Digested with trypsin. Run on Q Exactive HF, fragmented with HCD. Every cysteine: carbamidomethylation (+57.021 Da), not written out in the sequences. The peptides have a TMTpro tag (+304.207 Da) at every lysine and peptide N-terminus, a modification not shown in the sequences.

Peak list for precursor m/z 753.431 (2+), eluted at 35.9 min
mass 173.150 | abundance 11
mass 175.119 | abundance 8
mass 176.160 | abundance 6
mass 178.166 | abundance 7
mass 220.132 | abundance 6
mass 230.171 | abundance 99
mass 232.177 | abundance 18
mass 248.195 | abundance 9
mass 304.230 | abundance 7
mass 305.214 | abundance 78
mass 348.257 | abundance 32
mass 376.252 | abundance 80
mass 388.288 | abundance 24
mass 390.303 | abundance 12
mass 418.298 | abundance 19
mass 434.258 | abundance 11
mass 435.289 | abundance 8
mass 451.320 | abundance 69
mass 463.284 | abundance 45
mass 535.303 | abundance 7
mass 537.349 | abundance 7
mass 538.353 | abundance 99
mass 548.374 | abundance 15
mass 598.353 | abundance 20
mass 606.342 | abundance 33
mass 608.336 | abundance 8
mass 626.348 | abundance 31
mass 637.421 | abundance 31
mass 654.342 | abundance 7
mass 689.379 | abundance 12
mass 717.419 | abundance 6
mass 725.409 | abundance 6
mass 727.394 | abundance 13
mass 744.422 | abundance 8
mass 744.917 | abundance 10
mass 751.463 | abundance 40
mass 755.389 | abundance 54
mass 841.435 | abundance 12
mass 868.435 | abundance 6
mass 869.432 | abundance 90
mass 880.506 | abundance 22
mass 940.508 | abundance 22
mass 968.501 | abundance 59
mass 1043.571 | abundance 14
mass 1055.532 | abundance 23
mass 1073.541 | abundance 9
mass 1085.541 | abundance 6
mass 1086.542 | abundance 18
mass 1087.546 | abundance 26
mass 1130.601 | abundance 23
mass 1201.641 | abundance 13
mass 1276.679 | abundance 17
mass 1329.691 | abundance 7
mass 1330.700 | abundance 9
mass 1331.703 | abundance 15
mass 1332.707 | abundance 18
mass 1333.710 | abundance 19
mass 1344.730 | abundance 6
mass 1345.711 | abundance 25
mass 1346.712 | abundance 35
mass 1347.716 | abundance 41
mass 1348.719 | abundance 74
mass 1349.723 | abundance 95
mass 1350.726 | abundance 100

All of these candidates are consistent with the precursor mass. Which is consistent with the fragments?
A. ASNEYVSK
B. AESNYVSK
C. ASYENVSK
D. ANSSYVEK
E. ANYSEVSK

Which one? C, ASYENVSK. The b and y ions that match come to 10 for A, 8 for B, 14 for C, 4 for D and 8 for E.

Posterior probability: 90%
Peak annotations: 305.214 [whole tag], 348.257 [a(1)], 376.252 [b(1)], 435.289 [a(2)], 451.320 [y(1)], 463.284 [b(2)], 538.353 [y(2)], 598.353 [a(3)], 608.336 [b(3)-H2O], 626.348 [b(3)], 637.421 [y(3)], 727.394 [a(4)], 744.422 [prec-H2O++], 744.917 [prec-NH3++], 751.463 [y(4)], 755.389 [b(4)], 841.435 [a(5)], 869.432 [b(5)], 880.506 [y(5)], 940.508 [a(6)], 968.501 [b(6)], 1043.571 [y(6)], 1055.532 [b(7)], 1130.601 [y(7)]